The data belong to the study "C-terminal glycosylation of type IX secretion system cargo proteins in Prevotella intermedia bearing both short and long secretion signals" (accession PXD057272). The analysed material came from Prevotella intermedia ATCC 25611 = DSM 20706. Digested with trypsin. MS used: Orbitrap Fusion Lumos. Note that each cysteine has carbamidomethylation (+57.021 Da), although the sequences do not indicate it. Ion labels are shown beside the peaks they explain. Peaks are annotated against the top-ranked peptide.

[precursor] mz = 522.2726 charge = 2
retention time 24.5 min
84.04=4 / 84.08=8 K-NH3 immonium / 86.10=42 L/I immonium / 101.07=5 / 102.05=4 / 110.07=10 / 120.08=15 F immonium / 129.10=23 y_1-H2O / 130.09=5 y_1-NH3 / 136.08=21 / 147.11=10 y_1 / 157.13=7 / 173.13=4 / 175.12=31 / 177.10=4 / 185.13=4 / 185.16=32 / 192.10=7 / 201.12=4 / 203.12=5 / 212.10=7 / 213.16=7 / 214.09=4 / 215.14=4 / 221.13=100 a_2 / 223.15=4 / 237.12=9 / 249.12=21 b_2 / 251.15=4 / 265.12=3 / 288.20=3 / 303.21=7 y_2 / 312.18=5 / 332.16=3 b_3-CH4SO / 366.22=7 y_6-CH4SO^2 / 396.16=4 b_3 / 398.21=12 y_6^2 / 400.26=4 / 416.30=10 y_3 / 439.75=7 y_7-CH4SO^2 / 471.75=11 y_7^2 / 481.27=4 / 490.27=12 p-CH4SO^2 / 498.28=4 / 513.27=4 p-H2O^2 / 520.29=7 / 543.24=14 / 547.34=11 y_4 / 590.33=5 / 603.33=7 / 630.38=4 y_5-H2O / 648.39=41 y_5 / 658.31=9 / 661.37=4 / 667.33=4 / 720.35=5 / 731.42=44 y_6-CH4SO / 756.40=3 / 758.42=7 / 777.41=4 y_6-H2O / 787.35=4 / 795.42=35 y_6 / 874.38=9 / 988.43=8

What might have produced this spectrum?
#1 TFM[Oxidation]TMIRK (confidence 0.99)
Likely interfering peptide: VIYTPNSECSVHR (3+, m/z 521.25): y_1 175.12, b_2 213.16, y_2 312.18, y_4 498.28, y_5 658.31, y_6 787.35, y_7 874.38, y_8 988.43